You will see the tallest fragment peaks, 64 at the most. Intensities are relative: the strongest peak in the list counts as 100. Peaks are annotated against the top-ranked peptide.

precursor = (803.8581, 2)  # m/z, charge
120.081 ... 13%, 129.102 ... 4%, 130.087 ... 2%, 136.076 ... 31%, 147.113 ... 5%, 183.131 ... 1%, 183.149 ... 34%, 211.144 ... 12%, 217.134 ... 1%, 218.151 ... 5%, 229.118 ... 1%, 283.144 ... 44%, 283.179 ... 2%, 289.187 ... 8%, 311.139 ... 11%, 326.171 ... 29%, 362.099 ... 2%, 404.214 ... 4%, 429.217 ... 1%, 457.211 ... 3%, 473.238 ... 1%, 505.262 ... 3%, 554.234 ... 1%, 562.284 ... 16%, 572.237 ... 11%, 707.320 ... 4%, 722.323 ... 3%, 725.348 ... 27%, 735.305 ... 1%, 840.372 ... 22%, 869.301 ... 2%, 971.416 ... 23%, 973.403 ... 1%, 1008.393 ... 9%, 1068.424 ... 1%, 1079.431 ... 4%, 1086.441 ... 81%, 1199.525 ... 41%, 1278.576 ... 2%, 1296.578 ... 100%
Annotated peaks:
| m/z | ion |
|---|---|
| 147.113 | y1+ +K |
| 218.151 | y2+ +A |
| 289.187 | y3+ +A |
| 404.214 | y4+ +D |
| 505.262 | y5+ +T |
| 562.284 | y6+ +G |
| 725.348 | y7+ +Y |
| 840.372 | y8+ +D |
| 971.416 | y9+ +M |
| 1086.441 | y10+ +D |
| 1199.525 | y11+ +L |
| 1296.578 | y12+ +P |
| 722.323 | y13++ +F |
| 311.139 | b2+ +YF |
| 129.102 | y1-H2O+ |
| 130.087 | y1-NH3+ |
| 1068.424 | y10-H2O+ |
| 1278.576 | y12-H2O+ |
| 283.144 | a2+ |
| 183.149 | int. PL-CO |
| 211.144 | int. PL |
| 229.118 | int. LD |
| 326.171 | int. PLD |
| 362.099 | int. DMD |
| 457.211 | int. PLDM |
| 473.238 | int. FPLD |
| 572.237 | int. PLDMD |
| 735.305 | int. PLDMDY |
| 120.081 | immonium F |
| 136.076 | immonium Y |
Putative IDs:
* YFPLDMDYGTDAAK (very high)
Mods: none
Chemical formula: C73H103N15O24S
Mass error: -0.3 ppm
Matched intensity: 95%
Backbone bonds with an ion: 13 of 13
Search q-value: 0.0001
Taxon: Trichoplusia ni

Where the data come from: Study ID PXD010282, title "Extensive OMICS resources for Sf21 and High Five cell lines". The study covers Spodoptera frugiperda and Trichoplusia ni. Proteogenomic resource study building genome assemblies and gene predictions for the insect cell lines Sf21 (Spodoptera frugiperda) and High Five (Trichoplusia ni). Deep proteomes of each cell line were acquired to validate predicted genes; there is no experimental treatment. Recorded for this sample: strain: High Five; material: cells; extract: tryptic peptides, high pH reversed-phase prefractionated; method: MaxQuant Andromeda peak list, HCD FTMS. Digest: trypsin. Multiply charged fragments may be listed at their singly charged m/z, since the data were charge-deconvoluted.